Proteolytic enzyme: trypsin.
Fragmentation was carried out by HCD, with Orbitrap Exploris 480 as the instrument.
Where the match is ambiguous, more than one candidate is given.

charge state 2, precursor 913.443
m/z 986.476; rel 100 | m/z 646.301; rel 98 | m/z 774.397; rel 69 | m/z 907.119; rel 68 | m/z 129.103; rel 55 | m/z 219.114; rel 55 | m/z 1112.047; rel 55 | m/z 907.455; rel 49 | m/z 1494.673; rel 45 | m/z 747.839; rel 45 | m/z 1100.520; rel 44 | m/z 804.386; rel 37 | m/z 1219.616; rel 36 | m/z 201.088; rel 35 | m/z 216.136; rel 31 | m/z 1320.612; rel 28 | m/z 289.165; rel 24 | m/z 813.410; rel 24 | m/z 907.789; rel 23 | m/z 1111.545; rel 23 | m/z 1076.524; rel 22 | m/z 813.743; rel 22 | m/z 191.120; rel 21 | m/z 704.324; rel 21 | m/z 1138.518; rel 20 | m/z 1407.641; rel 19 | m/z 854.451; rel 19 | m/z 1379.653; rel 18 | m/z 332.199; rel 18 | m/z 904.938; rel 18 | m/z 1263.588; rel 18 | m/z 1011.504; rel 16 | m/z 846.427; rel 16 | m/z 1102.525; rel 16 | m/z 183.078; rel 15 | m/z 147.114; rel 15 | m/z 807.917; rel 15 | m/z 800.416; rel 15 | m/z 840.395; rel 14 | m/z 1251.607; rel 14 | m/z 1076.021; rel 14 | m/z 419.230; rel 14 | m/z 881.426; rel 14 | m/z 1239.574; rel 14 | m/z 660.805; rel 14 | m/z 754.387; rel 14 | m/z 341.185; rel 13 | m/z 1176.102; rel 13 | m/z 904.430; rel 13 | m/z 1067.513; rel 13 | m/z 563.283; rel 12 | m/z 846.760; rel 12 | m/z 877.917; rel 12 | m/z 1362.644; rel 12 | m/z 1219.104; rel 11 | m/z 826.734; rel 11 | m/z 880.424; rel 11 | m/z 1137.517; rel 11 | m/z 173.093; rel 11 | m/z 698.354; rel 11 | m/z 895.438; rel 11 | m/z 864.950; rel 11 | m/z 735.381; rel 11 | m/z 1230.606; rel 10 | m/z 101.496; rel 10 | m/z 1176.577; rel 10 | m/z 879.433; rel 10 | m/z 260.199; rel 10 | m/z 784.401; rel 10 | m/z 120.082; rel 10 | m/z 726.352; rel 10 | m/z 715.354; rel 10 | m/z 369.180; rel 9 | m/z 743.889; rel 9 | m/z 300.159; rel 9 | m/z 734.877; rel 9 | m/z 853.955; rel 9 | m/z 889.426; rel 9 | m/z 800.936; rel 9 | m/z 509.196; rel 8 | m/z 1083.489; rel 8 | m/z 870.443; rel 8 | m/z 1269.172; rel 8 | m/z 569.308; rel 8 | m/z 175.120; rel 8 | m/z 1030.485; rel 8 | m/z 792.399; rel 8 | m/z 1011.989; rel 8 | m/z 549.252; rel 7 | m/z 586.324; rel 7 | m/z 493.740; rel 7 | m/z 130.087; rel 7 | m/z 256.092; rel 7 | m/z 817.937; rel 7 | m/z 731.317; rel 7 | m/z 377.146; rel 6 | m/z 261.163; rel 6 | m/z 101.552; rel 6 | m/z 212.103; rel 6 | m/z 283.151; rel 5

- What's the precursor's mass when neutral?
  Take the m/z, subtract 1.00728, multiply what remains by 2, and you get 1824.871 Da.

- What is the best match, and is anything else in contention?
  AFISSGYNPDKPMENR
Probability correct: 90%
Not ruled out: none

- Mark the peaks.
  y1 = 175.120, y2 = 289.165, y4 = 549.252, y5 = 646.301, y6 = 774.397, y7 = 889.426, y8 = 986.476, y8 2+ = 493.740, y9 = 1100.520, y10 = 1263.588, y11 = 1320.612, y11 2+ = 660.805, y12 = 1407.641, y12 2+ = 704.324, y13 = 1494.673, y13 2+ = 747.839, y14 2+ = 804.386, y15 2+ = 877.917, b2 = 219.114, b3 = 332.199, b4 = 419.230, b6 = 563.283, b7 = 726.352, b8 = 840.395, y9-NH3 = 1083.489, a2 = 191.120, a7 = 698.354, precursor-H2O 2+ = 904.430, int(NP) = 212.103, int(FI) = 261.163, int(PDK) = 341.185, immonium F = 120.082, precursor-H2O 2+ isotope = 904.938

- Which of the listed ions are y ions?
  y1, y2, y4, y5, y6, y7, y8, y9, y10, y11, y12, y13, y14 and y15.

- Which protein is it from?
  Dissimilatory-type sulfite reductase subunit beta (dsrB, A0A4P6HUH6, Solidesulfovibrio carbinolicus), residues 2 to 17.

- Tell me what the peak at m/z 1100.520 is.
  The peak at m/z 1100.520 comes from y9, that is, the last 9 residues (NPDKPMENR), charge 1+.

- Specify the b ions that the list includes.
  b2, b3, b4, b6, b7 and b8.